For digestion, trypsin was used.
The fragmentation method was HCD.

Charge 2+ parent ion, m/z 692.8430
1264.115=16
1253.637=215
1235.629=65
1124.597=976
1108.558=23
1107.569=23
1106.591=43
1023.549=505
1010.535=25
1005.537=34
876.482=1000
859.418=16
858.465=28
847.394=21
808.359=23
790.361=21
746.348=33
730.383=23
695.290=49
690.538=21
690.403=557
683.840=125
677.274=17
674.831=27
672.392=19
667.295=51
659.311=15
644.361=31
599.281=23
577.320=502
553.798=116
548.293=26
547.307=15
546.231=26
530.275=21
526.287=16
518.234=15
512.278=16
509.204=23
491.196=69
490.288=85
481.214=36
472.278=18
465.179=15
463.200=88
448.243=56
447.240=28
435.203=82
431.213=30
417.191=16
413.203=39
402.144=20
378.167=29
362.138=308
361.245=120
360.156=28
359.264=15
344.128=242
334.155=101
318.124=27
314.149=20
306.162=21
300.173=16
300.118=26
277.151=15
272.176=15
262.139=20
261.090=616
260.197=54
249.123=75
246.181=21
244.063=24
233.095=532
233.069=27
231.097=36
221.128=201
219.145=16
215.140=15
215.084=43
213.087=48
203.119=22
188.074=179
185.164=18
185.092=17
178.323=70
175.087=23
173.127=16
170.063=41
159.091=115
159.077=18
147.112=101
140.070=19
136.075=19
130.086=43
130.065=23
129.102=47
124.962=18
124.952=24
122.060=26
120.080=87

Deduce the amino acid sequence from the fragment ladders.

The precursor ion at m/z 692.8430 carries charge 2+, so its neutral mass is 1383.671 Da.

In the y series, reading runs from the C-terminus and begins at water plus a proton (19.018):
y1 147.112: +128.094 = K
y2 260.197: +113.085 = L/I
y3 361.245: +101.048 = T
y4 490.288: +129.043 = E
y5 577.320: +87.032 = S
y6 690.403: +113.083 = L/I
y7 876.482: +186.079 = W
y8 1023.549: +147.067 = F
y9 1124.597: +101.048 = T
y10 1253.637: +129.040 = E
Interval from the last y ion to the full peptide (MH+): 131.04 = M

b series, read from the N-terminus, beginning at a proton (1.007):
b2 261.090: +260.083 = maybe E + M; order not shown
b3 362.138: +101.048 = T
b4 509.204: +147.066 = F
b5 695.290: +186.086 = W

The spectrum matches METFWLSETLK, whose calculated mass is 1383.674 Da. The mass differences alone cannot distinguish L from I.

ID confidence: 0.99
Ion assignments: y1 = 147.112, y2 = 260.197, y3 = 361.245, y4 = 490.288, y5 = 577.320, y6 = 690.403, y7 = 876.482, y8 = 1023.549, y8^2+ = 512.278, y9 = 1124.597, y10 = 1253.637, b2 = 261.090, b3 = 362.138, b4 = 509.204, b5 = 695.290, y1-18 = 129.102, y1-17 = 130.086, y4-18 = 472.278, y6-18 = 672.392, y7-18 = 858.465, y8-18 = 1005.537, y9-18 = 1106.591, y9-17 = 1107.569, y9-18^2+ = 553.798, y10-18 = 1235.629, b3-18 = 344.128, b4-18 = 491.196, b5-18 = 677.274, b6-18 = 790.361, a2 = 233.095, a4 = 481.214, a5 = 667.295, p-18^2+ = 683.840, internal ET-18 = 213.087, internal TL = 215.140, internal TF-28 = 221.128, internal ET = 231.097, internal TF = 249.123, internal WL-28 = 272.176, internal WL = 300.173, internal FW-28 = 306.162, internal FW = 334.155, internal ETF-18 = 360.156, internal ETF = 378.167, internal TFW-18 = 417.191, internal LSET = 431.213, internal TFW = 435.203, internal FWL = 447.240, Imm-F = 120.080, Imm-W = 159.091